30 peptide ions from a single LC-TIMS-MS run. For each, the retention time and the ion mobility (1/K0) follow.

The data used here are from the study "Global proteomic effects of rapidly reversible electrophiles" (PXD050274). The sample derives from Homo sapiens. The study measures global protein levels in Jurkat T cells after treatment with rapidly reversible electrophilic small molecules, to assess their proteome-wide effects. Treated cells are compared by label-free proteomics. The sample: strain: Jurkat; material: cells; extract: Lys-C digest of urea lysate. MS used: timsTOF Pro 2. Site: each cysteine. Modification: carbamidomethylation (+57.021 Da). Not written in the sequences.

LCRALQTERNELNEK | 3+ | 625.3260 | 20.1 min | 0.867
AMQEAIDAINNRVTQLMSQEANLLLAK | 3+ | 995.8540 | 54.0 min | 1.162
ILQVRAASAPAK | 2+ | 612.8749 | 20.2 min | 0.958
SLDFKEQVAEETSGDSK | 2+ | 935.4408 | 27.1 min | 1.084
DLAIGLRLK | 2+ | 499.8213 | 33.7 min | 0.849
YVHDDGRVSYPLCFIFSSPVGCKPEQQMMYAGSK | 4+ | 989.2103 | 40.9 min | 1.019
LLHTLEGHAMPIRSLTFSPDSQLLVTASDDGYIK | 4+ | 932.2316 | 39.8 min | 1.114
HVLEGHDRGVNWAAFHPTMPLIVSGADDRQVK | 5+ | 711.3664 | 34.2 min | 0.992
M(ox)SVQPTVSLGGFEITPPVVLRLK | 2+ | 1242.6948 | 45.8 min | 1.267
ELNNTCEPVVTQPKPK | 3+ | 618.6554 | 21.2 min | 0.893
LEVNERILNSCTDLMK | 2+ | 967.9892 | 32.9 min | 1.197
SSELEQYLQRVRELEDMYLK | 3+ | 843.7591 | 47.2 min | 1.010
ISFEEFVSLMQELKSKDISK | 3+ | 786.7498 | 47.2 min | 1.001
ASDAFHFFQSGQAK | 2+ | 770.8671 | 31.1 min | 1.027
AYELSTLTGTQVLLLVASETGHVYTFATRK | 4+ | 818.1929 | 52.1 min | 1.027
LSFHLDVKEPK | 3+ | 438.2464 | 30.1 min | 0.715
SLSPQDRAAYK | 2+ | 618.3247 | 17.4 min | 0.882
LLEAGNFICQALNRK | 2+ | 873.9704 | 38.1 min | 1.137
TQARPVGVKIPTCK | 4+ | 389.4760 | 21.0 min | 0.748
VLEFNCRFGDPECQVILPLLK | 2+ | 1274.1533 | 45.3 min | 1.267
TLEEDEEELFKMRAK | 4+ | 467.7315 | 32.4 min | 0.735
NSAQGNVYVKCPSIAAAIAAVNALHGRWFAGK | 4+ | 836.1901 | 45.4 min | 1.040
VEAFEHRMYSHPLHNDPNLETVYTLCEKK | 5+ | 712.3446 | 28.7 min | 0.966
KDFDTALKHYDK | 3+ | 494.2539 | 19.9 min | 0.790
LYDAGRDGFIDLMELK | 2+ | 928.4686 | 42.5 min | 1.154
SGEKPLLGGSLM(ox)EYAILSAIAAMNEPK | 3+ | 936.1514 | 50.3 min | 1.120
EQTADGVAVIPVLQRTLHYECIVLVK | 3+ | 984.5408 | 45.3 min | 1.156
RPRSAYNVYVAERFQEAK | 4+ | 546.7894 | 24.6 min | 0.860
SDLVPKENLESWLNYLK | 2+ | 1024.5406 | 45.8 min | 1.176
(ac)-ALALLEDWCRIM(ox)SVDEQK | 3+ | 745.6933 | 56.1 min | 0.895